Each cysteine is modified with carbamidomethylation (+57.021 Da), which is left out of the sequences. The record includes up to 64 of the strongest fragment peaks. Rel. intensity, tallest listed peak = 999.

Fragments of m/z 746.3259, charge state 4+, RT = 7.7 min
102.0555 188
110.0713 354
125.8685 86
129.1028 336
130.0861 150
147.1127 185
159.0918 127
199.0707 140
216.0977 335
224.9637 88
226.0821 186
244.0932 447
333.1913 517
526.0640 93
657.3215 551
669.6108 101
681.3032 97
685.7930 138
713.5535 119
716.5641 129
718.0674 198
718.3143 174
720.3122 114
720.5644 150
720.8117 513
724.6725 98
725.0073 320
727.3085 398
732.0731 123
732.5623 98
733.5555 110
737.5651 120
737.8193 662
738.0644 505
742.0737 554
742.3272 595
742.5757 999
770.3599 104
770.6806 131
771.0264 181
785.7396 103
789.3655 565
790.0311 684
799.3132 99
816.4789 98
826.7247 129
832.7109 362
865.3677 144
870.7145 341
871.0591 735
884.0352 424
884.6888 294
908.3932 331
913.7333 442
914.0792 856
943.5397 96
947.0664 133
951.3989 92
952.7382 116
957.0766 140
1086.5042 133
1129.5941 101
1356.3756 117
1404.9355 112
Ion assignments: {"147.1127": "y1", "333.1913": "y2", "657.3215": "y17+++", "1086.5042": "y19++", "724.6725": "y19+++", "770.3599": "y20+++", "789.3655": "y21+++", "870.7145": "y23+++", "913.7333": "y24+++", "244.0932": "b2", "884.0352": "b24+++", "129.1028": "y1-H2O", "130.0861": "y1-NH3", "226.0821": "b2-H2O", "216.0977": "a2", "742.0737": "precursor-NH3++++", "102.0555": "immonium E", "110.0713": "immonium H", "159.0918": "immonium W", "742.3272": "precursor-NH3++++ iso1", "742.5757": "precursor-NH3++++ iso2"}
Hits:
- NEEDEGHSN(+0.98)SSPRHSEAATAQREEWK (60%)
- NEEDEGHSNSSPRHSEAATAQ(+0.98)REEWK (30%)
Localization is not certain.
Protein match: Heterogeneous nuclear ribonucleoprotein D0 (HNRNPD, Q14103)
Position in protein: 73-98
Neutral mass: 2981.274 Da

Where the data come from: Species of origin: Homo sapiens. Experimental condition: method: Q Exactive, LC-MS/MS. Digestion was done with trypsin. Ion dissociation was performed by HCD.